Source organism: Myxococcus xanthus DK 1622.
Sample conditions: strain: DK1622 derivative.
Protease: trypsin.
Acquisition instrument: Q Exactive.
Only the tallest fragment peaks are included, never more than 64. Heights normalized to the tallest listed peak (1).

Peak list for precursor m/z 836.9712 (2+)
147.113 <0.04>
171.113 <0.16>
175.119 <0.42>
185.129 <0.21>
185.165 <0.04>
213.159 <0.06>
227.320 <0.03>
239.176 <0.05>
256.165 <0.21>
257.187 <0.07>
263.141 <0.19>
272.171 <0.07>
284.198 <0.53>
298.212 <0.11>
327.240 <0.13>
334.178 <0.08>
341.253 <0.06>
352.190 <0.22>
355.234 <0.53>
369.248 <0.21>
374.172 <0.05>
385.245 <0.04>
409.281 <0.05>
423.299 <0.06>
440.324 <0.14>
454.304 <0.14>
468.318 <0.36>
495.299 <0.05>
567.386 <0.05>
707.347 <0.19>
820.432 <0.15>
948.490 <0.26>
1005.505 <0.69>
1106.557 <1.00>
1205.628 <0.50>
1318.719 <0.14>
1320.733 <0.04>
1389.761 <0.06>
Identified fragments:
175.12 y1
707.35 y6
820.43 y7
948.49 y9
1005.51 y10
1106.56 y11
1205.63 y12
1318.72 y13
1389.76 y14
171.11 b2
284.20 b3
355.23 b4
468.32 b5
567.39 b6
327.24 a4
440.32 a5
185.13 internal-AL
185.17 internal-LV-CO
213.16 internal-LV
256.17 internal-ALA
298.21 internal-LAL
369.25 internal-ALAL
385.25 internal-ALVT
Leading candidate: VALALVTGGALGNFVDR (0.99)
Modified residues: none
Elemental formula: C75H125N21O22
Monoisotopic mass: 1671.9308 Da
Cleavages seen: 10 of 16
Neutral mass: 1671.928 Da
Order taken from the database: V1-A2, G9-A10, G12-D16